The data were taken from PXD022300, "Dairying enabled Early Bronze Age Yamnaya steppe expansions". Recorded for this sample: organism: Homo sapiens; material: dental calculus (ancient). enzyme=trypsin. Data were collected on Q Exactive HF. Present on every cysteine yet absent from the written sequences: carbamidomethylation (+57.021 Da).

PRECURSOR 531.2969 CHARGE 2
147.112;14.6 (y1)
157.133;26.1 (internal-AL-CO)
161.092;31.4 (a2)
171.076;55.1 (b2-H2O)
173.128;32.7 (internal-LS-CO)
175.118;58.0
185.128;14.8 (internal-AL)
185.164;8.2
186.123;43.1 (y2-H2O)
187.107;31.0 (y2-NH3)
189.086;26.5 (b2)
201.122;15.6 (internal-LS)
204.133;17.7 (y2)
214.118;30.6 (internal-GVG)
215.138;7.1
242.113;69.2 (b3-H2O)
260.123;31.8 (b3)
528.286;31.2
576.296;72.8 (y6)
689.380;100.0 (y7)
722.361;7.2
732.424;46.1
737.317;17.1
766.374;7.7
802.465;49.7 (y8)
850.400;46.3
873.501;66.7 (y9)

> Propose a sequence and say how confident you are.
TSALLSEGVGK
Estimated probability: 99%

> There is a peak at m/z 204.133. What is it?
m/z 204.133 = y2; the last 2 residues (GK), charge 1+.

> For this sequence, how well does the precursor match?
Theoretical m/z = 531.2955, thus error = +2.6 ppm.

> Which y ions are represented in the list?
y1, y2, y6, y7, y8 and y9.